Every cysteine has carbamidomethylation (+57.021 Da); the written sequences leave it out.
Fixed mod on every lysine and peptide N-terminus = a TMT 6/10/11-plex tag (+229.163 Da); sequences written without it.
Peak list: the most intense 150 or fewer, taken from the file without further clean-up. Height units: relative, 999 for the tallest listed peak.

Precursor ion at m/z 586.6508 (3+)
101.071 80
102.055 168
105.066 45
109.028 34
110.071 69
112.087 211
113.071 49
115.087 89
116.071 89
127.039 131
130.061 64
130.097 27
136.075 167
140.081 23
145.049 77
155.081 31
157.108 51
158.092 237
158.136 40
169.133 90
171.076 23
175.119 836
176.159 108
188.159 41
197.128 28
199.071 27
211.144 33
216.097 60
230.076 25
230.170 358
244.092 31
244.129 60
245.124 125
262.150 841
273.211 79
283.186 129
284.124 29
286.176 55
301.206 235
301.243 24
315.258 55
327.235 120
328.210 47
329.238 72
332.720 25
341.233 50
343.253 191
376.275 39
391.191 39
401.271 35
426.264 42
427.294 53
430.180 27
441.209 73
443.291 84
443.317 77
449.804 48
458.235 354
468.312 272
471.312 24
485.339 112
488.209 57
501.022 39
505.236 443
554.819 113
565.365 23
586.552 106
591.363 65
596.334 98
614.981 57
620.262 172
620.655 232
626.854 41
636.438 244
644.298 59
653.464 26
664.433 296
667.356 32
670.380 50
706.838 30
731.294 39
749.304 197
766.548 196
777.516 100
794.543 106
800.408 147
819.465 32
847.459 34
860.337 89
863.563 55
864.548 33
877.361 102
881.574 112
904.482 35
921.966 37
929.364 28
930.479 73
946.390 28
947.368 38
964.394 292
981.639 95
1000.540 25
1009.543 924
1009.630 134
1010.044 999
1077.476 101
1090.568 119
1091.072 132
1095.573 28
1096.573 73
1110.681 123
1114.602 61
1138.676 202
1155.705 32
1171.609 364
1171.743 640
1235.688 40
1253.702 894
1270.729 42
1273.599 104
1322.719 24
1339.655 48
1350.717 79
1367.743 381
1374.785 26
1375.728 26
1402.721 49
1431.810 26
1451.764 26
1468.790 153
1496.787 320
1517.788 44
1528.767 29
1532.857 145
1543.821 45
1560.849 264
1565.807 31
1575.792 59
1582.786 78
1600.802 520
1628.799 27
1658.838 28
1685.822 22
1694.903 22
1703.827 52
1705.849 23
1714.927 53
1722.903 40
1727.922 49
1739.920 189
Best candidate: VRPVLSQEDNESR
P(correct): 0.99
Molecular formula: C70[13C]4H125N22[15N]O26
Intensity explained: 48%
Bond coverage: 11 of 12
Organism: Nematostella vectensis
Neutral mass: 1756.931 Da
Stretches of unproven order: P3-V4
What each peak is: 1253.702 b9 | 262.150 y2 | 175.119 y1 | 505.236 y4 | 1367.743 b10 | 230.170 cleaved tag | 1496.787 b11 | 664.433 b4-NH3 | 964.394 y8 | 468.312 b2-NH3 | 158.092 y1-NH3 | 112.087 imm. R-NH3 | 1138.676 b8 | 749.304 y6 | 766.548 a5 | 620.262 y5 | 102.055 imm. E | 1468.790 a11 | 1009.630 b7 | 283.186 b3-NH3++ | 245.124 y2-NH3 | 1110.681 a8 | 485.339 b2 | 881.574 b6 | 794.543 b5 | 1273.599 y11 | 877.361 y7 | 1077.476 y9 | 777.516 b5-NH3 | 981.639 a7 | 169.133 internal PV-CO | 860.337 y7-NH3 | 101.071 imm. Q | 1350.717 b10-NH3 | 329.238 b1 | 216.097 internal SQ | 488.209 y4-NH3 | 863.563 b6-H2O | 157.108 y1-H2O | 341.233 b4++ | 1235.688 b9-H2O | 391.191 y3 | 731.294 y6-H2O | 947.368 y8-NH3 | 864.548 b6-NH3 | 1565.807 b12-H2O | 244.092 internal NE | 706.838 y12-NH3++ | 197.128 internal PV | 946.390 y8-H2O | 430.180 y7-H2O++ | 230.076 internal DN | 332.720 b4-NH3++ | 301.243 a1 | 565.365 b3-NH3

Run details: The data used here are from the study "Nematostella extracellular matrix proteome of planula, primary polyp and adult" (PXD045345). Source organism: Nematostella vectensis. Conditions of this sample: material: decellularized mesoglea (extracellular matrix). Digestion: trypsin. MS instrument: Q Exactive.